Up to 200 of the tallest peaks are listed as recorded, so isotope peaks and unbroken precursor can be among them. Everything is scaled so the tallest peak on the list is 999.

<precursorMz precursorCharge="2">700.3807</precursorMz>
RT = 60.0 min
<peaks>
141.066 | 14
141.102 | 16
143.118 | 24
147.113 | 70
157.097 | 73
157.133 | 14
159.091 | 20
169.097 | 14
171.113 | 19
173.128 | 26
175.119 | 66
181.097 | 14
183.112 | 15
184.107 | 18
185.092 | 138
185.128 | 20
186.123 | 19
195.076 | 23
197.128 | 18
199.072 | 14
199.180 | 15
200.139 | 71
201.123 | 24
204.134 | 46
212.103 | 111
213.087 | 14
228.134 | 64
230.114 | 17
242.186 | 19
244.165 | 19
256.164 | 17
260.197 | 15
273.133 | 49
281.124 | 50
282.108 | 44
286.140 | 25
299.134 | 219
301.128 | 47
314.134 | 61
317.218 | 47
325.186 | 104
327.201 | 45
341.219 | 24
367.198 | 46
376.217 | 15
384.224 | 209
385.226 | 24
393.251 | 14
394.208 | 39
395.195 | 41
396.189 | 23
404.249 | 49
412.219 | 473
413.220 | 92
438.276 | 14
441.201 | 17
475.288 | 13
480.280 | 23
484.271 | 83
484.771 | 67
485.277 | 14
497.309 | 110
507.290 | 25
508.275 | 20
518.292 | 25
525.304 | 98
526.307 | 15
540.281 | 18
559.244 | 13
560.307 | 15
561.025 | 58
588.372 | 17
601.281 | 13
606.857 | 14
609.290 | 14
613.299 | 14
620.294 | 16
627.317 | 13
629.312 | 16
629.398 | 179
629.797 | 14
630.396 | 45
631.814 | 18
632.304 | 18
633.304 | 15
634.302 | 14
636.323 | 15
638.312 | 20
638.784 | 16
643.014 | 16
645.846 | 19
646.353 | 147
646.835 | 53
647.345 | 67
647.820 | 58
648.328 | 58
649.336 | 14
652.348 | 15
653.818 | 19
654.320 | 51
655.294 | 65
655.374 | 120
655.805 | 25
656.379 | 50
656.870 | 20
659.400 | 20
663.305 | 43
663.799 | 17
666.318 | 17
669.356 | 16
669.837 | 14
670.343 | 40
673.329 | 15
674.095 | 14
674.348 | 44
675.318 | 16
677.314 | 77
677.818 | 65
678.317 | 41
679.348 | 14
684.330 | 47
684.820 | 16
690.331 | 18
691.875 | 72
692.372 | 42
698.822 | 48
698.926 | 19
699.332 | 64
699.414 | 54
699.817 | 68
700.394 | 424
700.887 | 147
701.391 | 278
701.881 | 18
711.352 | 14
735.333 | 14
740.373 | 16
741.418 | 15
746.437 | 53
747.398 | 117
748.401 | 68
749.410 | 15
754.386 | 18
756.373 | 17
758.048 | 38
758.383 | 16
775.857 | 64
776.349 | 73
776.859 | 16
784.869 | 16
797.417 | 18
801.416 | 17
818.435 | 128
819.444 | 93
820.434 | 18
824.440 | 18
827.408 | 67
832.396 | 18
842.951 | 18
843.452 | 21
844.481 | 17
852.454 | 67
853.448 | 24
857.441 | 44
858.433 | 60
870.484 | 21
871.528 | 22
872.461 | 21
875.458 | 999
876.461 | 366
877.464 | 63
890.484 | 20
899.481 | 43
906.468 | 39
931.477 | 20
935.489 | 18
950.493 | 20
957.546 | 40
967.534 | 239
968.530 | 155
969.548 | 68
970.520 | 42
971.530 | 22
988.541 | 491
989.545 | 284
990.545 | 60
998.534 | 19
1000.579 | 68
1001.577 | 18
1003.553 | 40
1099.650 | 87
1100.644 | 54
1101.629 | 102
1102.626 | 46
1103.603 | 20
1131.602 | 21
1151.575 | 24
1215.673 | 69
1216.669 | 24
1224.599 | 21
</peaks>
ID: SPNLIGATGANSLGK
Chance of being right: 99%
Elemental formula: C59H102N18O21; Theoretical neutral mass: 1398.7467 Da; Intensity explained: 50%; Species: Homo sapiens
Interpreted peaks: 143.118 internal IG-CO, 147.113 y1, 157.097 a2, 171.113 internal IG, 173.128 internal SL-CO, 183.112 internal SL-H2O, 184.107 internal PN-CO, 185.092 b2, 186.123 y2-H2O, 200.139 internal NL-CO, 201.123 internal SL, 204.134 y2, 212.103 internal PN, 228.134 internal NL, 230.114 internal GAT, 281.124 b3-H2O, 282.108 b3-NH3, 299.134 b3, 317.218 y3, 325.186 internal PNL, 341.219 internal NLI, 384.224 a4, 385.226 a4+i, 394.208 b4-H2O, 395.195 b4-NH3, 404.249 y4, 412.219 b4, 413.220 b4+i, 497.309 a5, 507.290 b5-H2O, 508.275 b5-NH3, 518.292 y5, 525.304 b5, 526.307 b5+i, 646.353 y7, 656.870 y14^2, 747.398 y8, 748.401 y8+i, 749.410 y8+2i, 801.416 y9-NH3, 818.435 y9, 819.444 y9+i, 857.441 y10-H2O, 858.433 y10-NH3, 875.458 y10, 876.461 y10+i, 877.464 y10+2i, 988.541 y11, 989.545 y11+i, 990.545 y11+2i, 1101.629 y12, 1102.626 y12+i, 1215.673 y13, 1216.669 y13+i

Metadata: Sample from Homo sapiens. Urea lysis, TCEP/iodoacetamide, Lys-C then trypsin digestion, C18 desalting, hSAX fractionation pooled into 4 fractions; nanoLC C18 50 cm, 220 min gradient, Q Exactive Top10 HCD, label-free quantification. The sample: strain: NB4; material: cells; medium: RPMI-1640; method: label-free nanoLC-MS/MS, Q Exactive, Top10 HCD. The fragmentation method was HCD.